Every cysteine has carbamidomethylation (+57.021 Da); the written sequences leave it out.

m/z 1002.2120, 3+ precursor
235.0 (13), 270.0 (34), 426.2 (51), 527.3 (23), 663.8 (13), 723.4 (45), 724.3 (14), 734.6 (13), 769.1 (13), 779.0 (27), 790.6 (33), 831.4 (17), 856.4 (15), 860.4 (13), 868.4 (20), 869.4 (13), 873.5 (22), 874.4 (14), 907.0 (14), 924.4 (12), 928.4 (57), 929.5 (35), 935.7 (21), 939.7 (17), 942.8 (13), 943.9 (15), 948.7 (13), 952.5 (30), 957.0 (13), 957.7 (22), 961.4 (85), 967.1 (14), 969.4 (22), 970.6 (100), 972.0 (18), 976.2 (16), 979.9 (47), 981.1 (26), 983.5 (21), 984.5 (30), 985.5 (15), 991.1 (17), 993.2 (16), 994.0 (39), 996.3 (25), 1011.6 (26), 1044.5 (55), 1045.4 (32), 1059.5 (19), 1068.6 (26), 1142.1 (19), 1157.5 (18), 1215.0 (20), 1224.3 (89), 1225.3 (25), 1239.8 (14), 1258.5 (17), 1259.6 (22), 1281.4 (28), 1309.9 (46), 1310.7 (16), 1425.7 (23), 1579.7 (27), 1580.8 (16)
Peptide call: VTSVGNPTIK(+8)PHSVPSHTLPSHPVTPSSK(+8) (very high)
PTMs: a heavy SILAC label on K10 and a heavy SILAC label on K29
Theoretical neutral mass: 3003.6113 Da
Precursor error: +1.0 ppm
Matched intensity: 45%
Protein: Rho guanine nucleotide exchange factor 7 (ARHGEF7, Q14155)
Protein's organism: Homo sapiens
Precursor neutral mass: 3003.614 Da
Assigned peaks:
mz,ion
426.2,y(4)
527.3,y(5)
723.4,y(7)
860.4,y(8)
1044.5,y(10)
1157.5,y(11)
1258.5,y(12)
1579.7,y(15)
790.6,y(15)^2
952.5,y(18)^2
1068.6,y(20)^2
1224.3,y(23)^2
1309.9,y(25)^2
935.7,y(27)^3
969.4,y(28)^3
663.8,b(13)^2
924.4,b(18)^2
1142.1,b(22)^2
1239.8,b(24)^2
270.0,b(3)-18
972.0,b(19)-18^2
1281.4,y(24)^2 or b(25)-18^2
1425.7,b(14) or b(28)^2
996.3,prec-18^3
724.3,y(7) iso1
1045.4,y(10) iso1
1580.8,y(15) iso1

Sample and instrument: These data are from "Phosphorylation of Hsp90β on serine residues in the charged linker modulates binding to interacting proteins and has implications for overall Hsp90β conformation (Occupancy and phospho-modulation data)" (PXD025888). The sample analysed here came from Homo sapiens. MS/MS acquired on Orbitrap Fusion. Fragments were measured at unit resolution, so match them within 0.5 m/z.